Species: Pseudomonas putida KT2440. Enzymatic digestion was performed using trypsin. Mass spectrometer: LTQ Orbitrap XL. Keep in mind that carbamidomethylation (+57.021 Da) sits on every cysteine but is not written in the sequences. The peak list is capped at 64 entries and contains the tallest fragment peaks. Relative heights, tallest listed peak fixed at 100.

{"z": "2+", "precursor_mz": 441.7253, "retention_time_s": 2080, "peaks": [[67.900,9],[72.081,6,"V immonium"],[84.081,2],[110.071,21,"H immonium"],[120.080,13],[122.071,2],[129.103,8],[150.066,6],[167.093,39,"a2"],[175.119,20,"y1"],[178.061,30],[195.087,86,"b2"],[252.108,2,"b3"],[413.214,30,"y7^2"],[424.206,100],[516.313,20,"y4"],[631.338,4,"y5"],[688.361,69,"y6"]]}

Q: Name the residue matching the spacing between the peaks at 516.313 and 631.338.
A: The gap comes to 115.025. The residue that fits is aspartate (D), residue mass 115.027.

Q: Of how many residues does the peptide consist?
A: Length: 8 residues.

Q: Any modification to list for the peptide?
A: No modification to report.

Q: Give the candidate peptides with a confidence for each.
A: GHGDLVER
Assignment confidence: 99%

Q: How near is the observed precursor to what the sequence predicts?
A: The mass error is +0.6 ppm, as the calculated m/z is 441.7250.

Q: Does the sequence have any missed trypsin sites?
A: Missed cleavages: none.